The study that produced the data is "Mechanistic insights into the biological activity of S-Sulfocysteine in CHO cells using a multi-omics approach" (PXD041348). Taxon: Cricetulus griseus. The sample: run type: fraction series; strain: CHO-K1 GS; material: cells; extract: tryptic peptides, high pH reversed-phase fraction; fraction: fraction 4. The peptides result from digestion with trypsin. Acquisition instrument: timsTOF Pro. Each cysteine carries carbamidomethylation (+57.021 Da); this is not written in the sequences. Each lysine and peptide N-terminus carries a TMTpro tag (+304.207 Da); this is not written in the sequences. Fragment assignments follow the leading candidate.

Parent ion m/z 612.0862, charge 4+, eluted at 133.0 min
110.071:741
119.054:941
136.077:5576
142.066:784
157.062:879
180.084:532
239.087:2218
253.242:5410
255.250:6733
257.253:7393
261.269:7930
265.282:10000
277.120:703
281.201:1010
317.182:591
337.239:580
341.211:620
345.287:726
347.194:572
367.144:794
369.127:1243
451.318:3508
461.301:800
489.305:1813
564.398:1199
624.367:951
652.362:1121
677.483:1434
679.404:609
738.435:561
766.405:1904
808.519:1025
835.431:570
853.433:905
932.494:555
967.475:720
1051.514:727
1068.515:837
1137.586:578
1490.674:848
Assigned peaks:
451.318  y(1)
564.398  y(2)
677.483  y(3)
808.519  y(4)
461.301  y(5)++
489.305  b(2)
652.362  b(3)
766.405  b(4)
853.433  b(5)
967.475  b(6)
1068.515  b(7)
835.431  b(5)-H2O
1051.514  b(7)-NH3
624.367  a(3)
136.077  imm. Y
Peptide: PSYNSNTLNNDIMLIK - almost certain, 99%
Chemical formula: C95[13C]14H179N23[15N]4O33S
Precursor mass error: -3.0 ppm
Share of listed intensity explained: 30%
Bond coverage: 11 of 15
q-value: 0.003
Taxon: Bos taurus
Neutral mass: 2444.316 Da
Cleavage: one end was not made by the enzyme